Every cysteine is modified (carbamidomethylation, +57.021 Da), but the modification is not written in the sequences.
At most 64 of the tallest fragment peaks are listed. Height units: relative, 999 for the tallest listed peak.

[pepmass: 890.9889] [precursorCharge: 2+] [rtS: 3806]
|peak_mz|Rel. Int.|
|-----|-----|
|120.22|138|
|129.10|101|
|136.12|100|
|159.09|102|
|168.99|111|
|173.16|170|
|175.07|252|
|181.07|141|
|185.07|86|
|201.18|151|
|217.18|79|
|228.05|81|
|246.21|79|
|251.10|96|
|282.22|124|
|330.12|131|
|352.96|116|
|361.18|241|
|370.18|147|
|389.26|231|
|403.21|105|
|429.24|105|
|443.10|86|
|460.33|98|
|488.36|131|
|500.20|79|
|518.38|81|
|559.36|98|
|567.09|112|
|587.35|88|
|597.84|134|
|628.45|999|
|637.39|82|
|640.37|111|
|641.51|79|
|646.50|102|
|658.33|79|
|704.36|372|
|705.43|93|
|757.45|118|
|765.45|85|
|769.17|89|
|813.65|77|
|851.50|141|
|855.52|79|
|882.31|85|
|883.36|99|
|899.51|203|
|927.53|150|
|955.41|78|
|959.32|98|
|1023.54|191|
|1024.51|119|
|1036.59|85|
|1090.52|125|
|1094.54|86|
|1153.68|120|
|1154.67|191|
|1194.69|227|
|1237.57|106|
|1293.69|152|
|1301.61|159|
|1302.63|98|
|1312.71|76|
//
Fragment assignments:
* 175.07 = y1 +R
* 246.21 = y2 +A
* 628.45 = y6
* 899.51 = y9 +GVD
* 1036.59 = y10 +H
* 1194.69 = y12 +TG
* 597.84 = y12^2
* 1293.69 = y13 +V
* 855.52 = y17^2
* 129.10 = b2 +AG
* 389.26 = b4 +FI
* 488.36 = b5 +V
* 587.35 = b6 +V
* 1153.68 = b12
* 361.18 = a4
* 460.33 = a5
* 559.36 = a6
* 882.31 = prec-H2O^2
* 120.22 = F immonium
Likeliest peptide: AGFIVVTGHGVDPTLAAR, probability 0.99
Monoisotopic mass: 1779.9632 Da; Intensity explained: 40%; Cleavages seen: 10 of 17; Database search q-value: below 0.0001; Neutral mass: 1779.963 Da

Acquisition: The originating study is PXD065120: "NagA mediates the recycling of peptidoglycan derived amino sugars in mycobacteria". Material from Mycolicibacterium smegmatis was analysed. The sample: material: whole cells; medium: Middlebrook 7H9; time: mid-exponential phase (OD600 0.8); genotype: wild type. Digestion was done with trypsin. The instrument used was Orbitrap Fusion. Fragment tolerance: 0.5 m/z.